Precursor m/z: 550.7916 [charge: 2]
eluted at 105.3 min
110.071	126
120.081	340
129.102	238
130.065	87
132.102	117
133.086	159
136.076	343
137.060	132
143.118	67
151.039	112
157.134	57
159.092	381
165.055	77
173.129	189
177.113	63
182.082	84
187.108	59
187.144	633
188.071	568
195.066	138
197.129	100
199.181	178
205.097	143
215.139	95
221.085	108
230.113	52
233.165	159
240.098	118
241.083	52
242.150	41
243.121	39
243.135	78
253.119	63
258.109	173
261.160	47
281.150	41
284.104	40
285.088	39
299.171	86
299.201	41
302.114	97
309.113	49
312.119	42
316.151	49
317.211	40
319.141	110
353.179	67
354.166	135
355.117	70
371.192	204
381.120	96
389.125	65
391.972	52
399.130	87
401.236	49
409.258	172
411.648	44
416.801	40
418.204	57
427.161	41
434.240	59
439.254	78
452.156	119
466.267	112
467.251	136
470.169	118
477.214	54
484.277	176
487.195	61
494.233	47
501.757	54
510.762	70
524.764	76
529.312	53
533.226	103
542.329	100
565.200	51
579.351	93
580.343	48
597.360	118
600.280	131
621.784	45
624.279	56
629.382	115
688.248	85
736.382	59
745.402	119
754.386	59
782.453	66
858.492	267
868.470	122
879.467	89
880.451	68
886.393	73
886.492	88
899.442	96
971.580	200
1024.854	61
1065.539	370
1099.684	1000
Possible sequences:
1. QELLLANNW	0.99
Modified residues: none
Theoretical neutral mass: 1099.5662 Da
Precursor error: +2.2 ppm
Bonds covered: 6 of 8
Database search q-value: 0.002
Species: Homo sapiens
Order not fixed by the main ion series: Q1-E2, A6-N7
Peak annotations: 159.09 [immonium W]; 205.10 [y1]; 230.11 [a2]; 240.10 [b2-H2O]; 241.08 [b2-NH3]; 258.11 [b2]; 299.17 [internal LAN]; 302.11 [y2-NH3]; 319.14 [y2]; 353.18 [b3-H2O]; 354.17 [b3-NH3]; 371.19 [b3]; 466.27 [b4-H2O]; 467.25 [b4-NH3]; 484.28 [b4]; 487.20 [y4-NH3]; 579.35 [b5-H2O]; 580.34 [b5-NH3]; 597.36 [b5]; 600.28 [y5-NH3]; 879.47 [b8-NH3]

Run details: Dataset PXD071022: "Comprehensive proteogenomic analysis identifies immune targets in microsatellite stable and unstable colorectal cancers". The sample comes from Homo sapiens. Sample conditions: material: primary tumor tissue (colon); clinical group: colorectal signet ring cell carcinoma; extract: HLA class I peptides (W6/32 immunoprecipitation). Undigested sample; no protease applied. Spectrometer: Orbitrap Ascend.